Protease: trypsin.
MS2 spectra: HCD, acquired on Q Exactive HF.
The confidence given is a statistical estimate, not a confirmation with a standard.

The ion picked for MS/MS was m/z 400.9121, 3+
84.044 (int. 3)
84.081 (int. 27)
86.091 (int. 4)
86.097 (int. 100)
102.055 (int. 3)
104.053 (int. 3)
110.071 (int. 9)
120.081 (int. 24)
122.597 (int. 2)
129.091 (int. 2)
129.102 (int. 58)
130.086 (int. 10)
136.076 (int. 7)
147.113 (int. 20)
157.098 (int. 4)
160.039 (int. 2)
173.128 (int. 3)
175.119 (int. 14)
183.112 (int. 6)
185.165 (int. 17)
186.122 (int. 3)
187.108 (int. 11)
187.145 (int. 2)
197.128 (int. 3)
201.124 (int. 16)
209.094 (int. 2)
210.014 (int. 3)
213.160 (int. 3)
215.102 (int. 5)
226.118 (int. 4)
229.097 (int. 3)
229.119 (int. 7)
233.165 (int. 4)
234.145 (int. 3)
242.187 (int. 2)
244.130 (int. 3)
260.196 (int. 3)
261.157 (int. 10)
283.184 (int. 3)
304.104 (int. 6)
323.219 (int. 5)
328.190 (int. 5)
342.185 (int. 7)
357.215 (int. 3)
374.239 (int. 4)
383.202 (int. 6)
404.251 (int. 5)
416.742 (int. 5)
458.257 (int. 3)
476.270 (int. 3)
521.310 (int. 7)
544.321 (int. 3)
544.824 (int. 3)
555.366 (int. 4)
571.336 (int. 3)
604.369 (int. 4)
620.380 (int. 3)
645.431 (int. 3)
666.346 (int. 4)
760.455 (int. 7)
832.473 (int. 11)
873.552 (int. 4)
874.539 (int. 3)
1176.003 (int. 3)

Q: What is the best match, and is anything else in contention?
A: LDVLDLKGISK
Match confidence: almost certain, 99%

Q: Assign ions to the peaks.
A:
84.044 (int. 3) ?
84.081 (int. 27) imm(K-NH3)
86.091 (int. 4) ?
86.097 (int. 100) imm(L/I)
102.055 (int. 3) ?
104.053 (int. 3) ?
110.071 (int. 9) ?
120.081 (int. 24) ?
122.597 (int. 2) ?
129.091 (int. 2) ?
129.102 (int. 58) y1-H2O
130.086 (int. 10) y1-NH3
136.076 (int. 7) ?
147.113 (int. 20) y1
157.098 (int. 4) ?
160.039 (int. 2) ?
173.128 (int. 3) ?
175.119 (int. 14) ?
183.112 (int. 6) ?
185.165 (int. 17) ?
186.122 (int. 3) ?
187.108 (int. 11) ?
187.145 (int. 2) ?
197.128 (int. 3) ?
201.124 (int. 16) a2
209.094 (int. 2) ?
210.014 (int. 3) ?
213.160 (int. 3) ?
215.102 (int. 5) ?
226.118 (int. 4) ?
229.097 (int. 3) ?
229.119 (int. 7) b2
233.165 (int. 4) ?
234.145 (int. 3) y2
242.187 (int. 2) ?
244.130 (int. 3) ?
260.196 (int. 3) ?
261.157 (int. 10) ?
283.184 (int. 3) ?
304.104 (int. 6) ?
323.219 (int. 5) y6^2+
328.190 (int. 5) b3
342.185 (int. 7) ?
357.215 (int. 3) internal DLK
374.239 (int. 4) ?
383.202 (int. 6) ?
404.251 (int. 5) y4
416.742 (int. 5) ?
458.257 (int. 3) ?
476.270 (int. 3) ?
521.310 (int. 7) ?
544.321 (int. 3) y10^2+
544.824 (int. 3) y10^2+ iso1
555.366 (int. 4) ?
571.336 (int. 3) ?
604.369 (int. 4) ?
620.380 (int. 3) ?
645.431 (int. 3) y6
666.346 (int. 4) ?
760.455 (int. 7) y7
832.473 (int. 11) ?
873.552 (int. 4) ?
874.539 (int. 3) ?
1176.003 (int. 3) ?